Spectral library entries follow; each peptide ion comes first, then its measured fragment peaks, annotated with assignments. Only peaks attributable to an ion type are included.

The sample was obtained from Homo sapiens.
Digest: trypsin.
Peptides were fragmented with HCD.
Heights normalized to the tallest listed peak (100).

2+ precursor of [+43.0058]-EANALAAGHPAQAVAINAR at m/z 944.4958
ion at 358.134, 17 (b3)
ion at 360.198, 9 (y3)
ion at 429.172, 57 (b4)
ion at 473.283, 5 (y4)
ion at 542.255, 27 (b5)
ion at 544.320, 11 (y5)
ion at 574.319, 7 (y11^2)
ion at 613.291, 21 (b6)
ion at 638.348, 9 (y13^2)
ion at 643.384, 5 (y6)
ion at 673.866, 12 (y14^2)
ion at 684.329, 7 (b7)
ion at 714.422, 7 (y7)
ion at 730.406, 8 (y15^2)
ion at 765.926, 6 (y16^2)
ion at 822.947, 5 (y17^2)
ion at 842.481, 5 (y8)
ion at 850.415, 13 (a9)
ion at 858.466, 15 (y18^2)
ion at 878.409, 28 (b9)
ion at 913.527, 5 (y9)
ion at 935.979, 32 (p-NH3^2)
ion at 1010.571, 100 (y10)
ion at 1147.629, 14 (y11)
ion at 1204.651, 35 (y12)
ion at 1275.689, 27 (y13)
ion at 1346.723, 27 (y14)
ion at 1459.811, 8 (y15)
Confidence in the match: 0.99

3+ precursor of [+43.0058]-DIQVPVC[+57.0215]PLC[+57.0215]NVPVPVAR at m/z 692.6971
ion at 197.128, 15 (internal-VP)
ion at 242.149, 24 (internal-IQ)
ion at 244.128, 5 (a2)
ion at 272.123, 37 (b2)
ion at 357.156, 26 (internal-PVC[+57.0215])
ion at 371.174, 8 (internal-C[+57.0215]PL)
ion at 400.182, 45 (b3)
ion at 442.277, 22 (y4)
ion at 499.250, 18 (b4)
ion at 567.298, 6 (internal-PVC[+57.0215]PL)
ion at 584.282, 8 (internal-PLC[+57.0215]NV)
ion at 611.340, 7 (y11^2)
ion at 638.397, 100 (y6)
ion at 737.467, 7 (y7)
ion at 789.415, 21 (y14^2)
ion at 838.950, 6 (y15^2)
ion at 851.508, 13 (y8)
ion at 1011.538, 12 (y9)
ion at 1221.676, 35 (y11)
ion at 1381.717, 6 (y12)
Confidence in the match: 0.99